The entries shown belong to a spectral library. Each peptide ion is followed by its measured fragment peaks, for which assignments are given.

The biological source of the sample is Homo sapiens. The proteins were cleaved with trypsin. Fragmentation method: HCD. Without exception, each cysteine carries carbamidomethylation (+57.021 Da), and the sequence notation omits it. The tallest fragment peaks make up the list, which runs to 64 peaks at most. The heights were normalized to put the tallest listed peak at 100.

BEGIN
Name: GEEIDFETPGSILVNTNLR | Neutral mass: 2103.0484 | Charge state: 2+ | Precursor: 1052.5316
idx	m/z (Th)	I	Annotation
1	147.112	3
2	175.119	7	y1
3	183.148	4
4	187.071	16	b2
5	197.127	5
6	201.123	4	internal SI
7	213.158	4	internal LV
8	233.127	3
9	245.168	4
10	246.628	4
11	259.091	6	internal EE
12	263.101	4	internal DF
13	312.156	4
14	316.113	16	b3
15	330.176	4
16	354.165	4
17	361.183	4
18	386.135	4
19	399.434	4
20	415.161	6
21	417.164	6
22	450.197	7
23	452.202	6
24	503.289	5	y4
25	530.234	4
26	548.216	5
27	617.335	20	y5
28	647.284	6
29	707.266	5
30	897.433	7
31	968.974	6
32	1054.530	19
33	1086.620	7	y10
34	1183.677	100	y11
35	1284.721	25	y12
36	1413.777	19	y13
37	1419.731	10
38	1560.886	8
39	1675.865	7	y15
40	1676.877	19
END
Probability correct: 99%